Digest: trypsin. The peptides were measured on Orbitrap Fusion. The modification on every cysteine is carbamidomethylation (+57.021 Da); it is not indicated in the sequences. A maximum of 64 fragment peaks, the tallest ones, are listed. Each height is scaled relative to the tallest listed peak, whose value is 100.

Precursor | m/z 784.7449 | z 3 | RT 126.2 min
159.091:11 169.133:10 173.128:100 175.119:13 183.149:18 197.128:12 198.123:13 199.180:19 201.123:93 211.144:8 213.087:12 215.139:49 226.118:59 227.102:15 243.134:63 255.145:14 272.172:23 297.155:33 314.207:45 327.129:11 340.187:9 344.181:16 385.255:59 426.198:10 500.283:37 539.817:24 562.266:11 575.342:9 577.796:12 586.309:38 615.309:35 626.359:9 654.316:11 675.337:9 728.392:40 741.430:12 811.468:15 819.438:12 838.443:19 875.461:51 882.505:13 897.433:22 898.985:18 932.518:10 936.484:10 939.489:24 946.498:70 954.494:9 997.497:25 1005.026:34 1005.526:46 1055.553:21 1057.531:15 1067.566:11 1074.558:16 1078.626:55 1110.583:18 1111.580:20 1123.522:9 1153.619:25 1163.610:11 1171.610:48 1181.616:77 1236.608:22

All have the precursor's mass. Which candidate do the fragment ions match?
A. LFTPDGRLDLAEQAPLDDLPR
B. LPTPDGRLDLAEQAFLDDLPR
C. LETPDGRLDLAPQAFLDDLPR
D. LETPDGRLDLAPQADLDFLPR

Answer: C (LETPDGRLDLAPQAFLDDLPR).

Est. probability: 99%
Annotation:
| m/z | ion |
|---|---|
| 175.119 | y1 |
| 183.149 | LP-CO internal |
| 198.123 | PQ-CO internal |
| 211.144 | LP internal |
| 213.087 | PD internal |
| 215.139 | a2 |
| 226.118 | PQ internal |
| 243.134 | b2 |
| 255.145 | y2-NH3 |
| 272.172 | y2 |
| 297.155 | APQ internal |
| 344.181 | b3 |
| 385.255 | y3 |
| 500.283 | y4 |
| 577.796 | y10-NH3(2+) |
| 586.309 | y10(2+) |
| 615.309 | y5 |
| 654.316 | PDGRLD internal |
| 728.392 | y6 |
| 875.461 | y7 |
| 898.985 | y16(2+) |
| 946.498 | y8 |
| 997.497 | b9 |
| 1005.026 | y18(2+) |
| 1005.526 | y18(2+) M+1 |
| 1055.553 | y19(2+) |
| 1057.531 | y9-NH3 |
| 1074.558 | y9 |
| 1110.583 | b10 |
| 1111.580 | b10 M+1 |
| 1153.619 | a11 |
| 1163.610 | b11-H2O |
| 1171.610 | y10 |
| 1181.616 | b11 |
Likely also present: TVLIPAENEKDLPEIPDNVKEGLTIIPVAHVSEVLK (5+), giving b2 201.123, b3 314.207, y5 575.342, y7 811.468, y8 882.505, y10 1078.626